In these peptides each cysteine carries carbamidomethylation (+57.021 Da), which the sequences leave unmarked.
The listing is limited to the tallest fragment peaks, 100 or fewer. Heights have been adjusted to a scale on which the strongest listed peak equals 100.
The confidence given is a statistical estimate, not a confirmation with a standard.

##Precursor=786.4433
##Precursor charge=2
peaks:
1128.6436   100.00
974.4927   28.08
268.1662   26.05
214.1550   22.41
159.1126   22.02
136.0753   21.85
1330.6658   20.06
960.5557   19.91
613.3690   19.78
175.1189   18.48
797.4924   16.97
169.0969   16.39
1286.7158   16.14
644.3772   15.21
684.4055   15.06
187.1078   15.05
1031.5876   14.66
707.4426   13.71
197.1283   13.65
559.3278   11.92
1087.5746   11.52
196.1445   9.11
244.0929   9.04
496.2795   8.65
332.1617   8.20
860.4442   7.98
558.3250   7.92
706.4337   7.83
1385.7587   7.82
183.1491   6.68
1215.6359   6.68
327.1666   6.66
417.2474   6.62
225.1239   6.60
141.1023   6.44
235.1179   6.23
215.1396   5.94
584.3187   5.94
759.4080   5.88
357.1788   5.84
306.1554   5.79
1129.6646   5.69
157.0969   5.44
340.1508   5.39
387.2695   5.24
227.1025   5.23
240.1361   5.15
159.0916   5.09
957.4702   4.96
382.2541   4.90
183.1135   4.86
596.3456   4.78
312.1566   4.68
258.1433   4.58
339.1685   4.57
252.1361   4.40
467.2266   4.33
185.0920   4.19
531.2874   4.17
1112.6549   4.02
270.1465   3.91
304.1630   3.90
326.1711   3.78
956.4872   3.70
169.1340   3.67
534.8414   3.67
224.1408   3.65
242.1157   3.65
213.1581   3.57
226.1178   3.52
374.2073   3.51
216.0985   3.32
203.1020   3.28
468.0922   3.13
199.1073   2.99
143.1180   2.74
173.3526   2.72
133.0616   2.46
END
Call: SVVGTPAYLAPEVLR (99%)
Modifications: none | Molecular formula: C72H118N18O21 | Intensity explained: 51% | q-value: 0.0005 | Stretches of unproven order: S1-V2, G4-T5, P11-E12, V13-L14
Assignments:
175.1189: y1
387.2695: y3
613.3690: y5
684.4055: y6
797.4924: y7
960.5557: y8
1031.5876: y9
1128.6436: y10
1286.7158: y12
187.1078: b2
596.3456: y5-NH3
169.0969: b2-H2O
268.1662: b3-H2O
159.1126: a2
157.0969: VG internal
199.1073: TP internal
213.1581: VL internal
227.1025: PE internal
240.1361: VGT-H2O internal
252.1361: TPA-H2O internal
258.1433: VGT internal
270.1465: TPA internal
326.1711: PEV internal
327.1666: GTPA internal
332.1617: PAY internal
136.0753: imm. Y

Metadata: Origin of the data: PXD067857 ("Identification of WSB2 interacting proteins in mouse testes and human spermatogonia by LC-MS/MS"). Organisms in this study: Homo sapiens and Mus musculus. Experimental condition: material: testis lysate; treatment: control IgG pull-down. Digestion: trypsin. Mass spectrometer used: Orbitrap Fusion Lumos. Peaks come from MaxQuant's processed lists, in which most multiply charged fragments are given as 1+.